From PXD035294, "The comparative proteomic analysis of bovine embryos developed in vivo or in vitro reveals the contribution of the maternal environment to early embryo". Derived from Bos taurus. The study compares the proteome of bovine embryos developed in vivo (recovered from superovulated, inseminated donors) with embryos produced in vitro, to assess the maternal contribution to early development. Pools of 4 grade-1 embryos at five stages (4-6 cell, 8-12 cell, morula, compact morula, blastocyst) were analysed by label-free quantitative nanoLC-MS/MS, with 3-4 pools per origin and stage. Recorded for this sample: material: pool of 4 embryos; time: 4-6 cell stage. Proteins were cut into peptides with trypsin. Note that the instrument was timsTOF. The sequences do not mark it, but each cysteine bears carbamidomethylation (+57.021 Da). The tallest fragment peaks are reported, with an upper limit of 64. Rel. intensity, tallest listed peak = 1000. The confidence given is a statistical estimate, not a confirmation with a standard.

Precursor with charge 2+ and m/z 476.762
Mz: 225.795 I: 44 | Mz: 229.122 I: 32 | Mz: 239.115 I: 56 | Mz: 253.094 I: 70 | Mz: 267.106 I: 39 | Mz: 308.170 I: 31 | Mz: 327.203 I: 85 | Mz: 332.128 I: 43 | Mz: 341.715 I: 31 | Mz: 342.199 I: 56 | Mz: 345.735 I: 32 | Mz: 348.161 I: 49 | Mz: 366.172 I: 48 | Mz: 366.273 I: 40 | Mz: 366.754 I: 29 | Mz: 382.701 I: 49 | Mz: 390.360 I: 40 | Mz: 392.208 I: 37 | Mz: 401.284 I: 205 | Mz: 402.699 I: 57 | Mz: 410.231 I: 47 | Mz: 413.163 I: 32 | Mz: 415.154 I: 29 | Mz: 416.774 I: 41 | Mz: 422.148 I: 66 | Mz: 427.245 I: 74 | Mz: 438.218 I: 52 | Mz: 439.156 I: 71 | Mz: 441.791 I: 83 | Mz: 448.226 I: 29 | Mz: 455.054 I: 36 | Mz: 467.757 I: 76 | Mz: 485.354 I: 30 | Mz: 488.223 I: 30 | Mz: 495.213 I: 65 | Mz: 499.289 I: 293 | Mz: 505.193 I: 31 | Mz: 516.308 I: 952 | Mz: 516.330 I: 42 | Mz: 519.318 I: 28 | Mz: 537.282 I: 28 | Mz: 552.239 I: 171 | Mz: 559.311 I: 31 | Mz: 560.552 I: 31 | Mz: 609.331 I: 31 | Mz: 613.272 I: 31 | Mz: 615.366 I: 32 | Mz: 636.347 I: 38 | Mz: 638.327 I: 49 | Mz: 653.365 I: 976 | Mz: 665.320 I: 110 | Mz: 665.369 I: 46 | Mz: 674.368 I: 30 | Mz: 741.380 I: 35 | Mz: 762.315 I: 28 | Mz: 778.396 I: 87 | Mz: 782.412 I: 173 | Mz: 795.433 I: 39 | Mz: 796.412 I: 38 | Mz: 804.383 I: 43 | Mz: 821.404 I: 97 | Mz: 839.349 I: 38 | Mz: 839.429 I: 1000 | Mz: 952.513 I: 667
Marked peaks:
839.429 y7
952.513 p
401.284 y3
552.239 b5
665.320 b6
821.404 y7-H2O
778.396 b7
467.757 p-H2O(2+)
439.156 HDEG internal
495.213 b4
348.161 b3-H2O
366.172 b3
Best candidate: LHDEGIIR - 0.95
Modified residues: none | Monoisotopic mass: 951.5138 Da | Share of listed intensity explained: 38% | Backbone bonds with an ion: 6 of 7 | Species: Bos taurus | Neutral mass: 951.509 Da